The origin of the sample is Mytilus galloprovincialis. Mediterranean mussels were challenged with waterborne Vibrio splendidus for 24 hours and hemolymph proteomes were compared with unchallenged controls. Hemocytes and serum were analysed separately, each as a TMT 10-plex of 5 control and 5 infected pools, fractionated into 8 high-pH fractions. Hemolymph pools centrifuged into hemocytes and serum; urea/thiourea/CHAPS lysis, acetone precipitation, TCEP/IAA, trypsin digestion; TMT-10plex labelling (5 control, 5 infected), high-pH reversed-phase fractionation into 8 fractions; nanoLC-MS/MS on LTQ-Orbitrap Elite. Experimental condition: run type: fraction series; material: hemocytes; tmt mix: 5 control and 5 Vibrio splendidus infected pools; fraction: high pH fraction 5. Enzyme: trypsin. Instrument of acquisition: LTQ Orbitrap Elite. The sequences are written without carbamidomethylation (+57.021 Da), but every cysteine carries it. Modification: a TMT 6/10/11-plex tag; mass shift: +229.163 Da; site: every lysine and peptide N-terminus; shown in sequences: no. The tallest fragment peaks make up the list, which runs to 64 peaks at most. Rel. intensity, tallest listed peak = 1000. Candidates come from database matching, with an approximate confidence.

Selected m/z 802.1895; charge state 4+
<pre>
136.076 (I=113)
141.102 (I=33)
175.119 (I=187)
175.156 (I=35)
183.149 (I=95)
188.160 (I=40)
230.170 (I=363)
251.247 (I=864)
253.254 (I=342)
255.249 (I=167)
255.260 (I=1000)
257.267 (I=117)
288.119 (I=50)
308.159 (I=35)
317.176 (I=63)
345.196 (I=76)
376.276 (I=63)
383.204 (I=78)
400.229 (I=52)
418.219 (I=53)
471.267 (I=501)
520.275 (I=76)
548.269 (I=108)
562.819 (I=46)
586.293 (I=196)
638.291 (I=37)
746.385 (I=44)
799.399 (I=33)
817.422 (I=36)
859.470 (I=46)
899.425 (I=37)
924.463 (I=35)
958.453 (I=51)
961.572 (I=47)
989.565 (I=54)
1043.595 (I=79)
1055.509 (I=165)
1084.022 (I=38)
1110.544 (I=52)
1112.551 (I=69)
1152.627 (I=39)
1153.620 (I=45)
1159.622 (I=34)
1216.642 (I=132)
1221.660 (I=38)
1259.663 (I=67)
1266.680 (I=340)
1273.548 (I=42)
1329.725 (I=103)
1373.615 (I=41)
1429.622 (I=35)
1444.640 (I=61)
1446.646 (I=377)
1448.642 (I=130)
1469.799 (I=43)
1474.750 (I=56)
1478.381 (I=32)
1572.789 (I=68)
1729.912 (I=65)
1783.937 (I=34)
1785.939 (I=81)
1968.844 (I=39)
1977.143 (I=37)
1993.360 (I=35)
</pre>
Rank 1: DKEGTYNPITGELIGAKDDTPQR
Assignment confidence: strong, 90%
Modifications: only the fixed ones
Chemical formula: C131[13C]12H232N33[15N]3O46
Calculated monoisotopic mass: 3204.7235 Da
From protein: Microtubule-associated protein Jupiter (MGAL_10B036561, A0A8B6CCQ8)
Residues: 459-481
Observed mass: 3204.729 Da
Residues whose order the peaks leave open: K2-T5, P8-I9, T10-L13, A16-T20, P21-Q22
Peak labels: 136.08 imm. Y | 175.12 y1 | 230.17 cleaved tag | 345.20 b1 | 383.20 y3-NH3 | 400.23 y3 | 961.57 a5 | 989.57 b5 | 1152.63 b6 | 1159.62 y8 | 1216.64 y9 | 1266.68 b7 | 1329.73 y10 | 1729.91 y14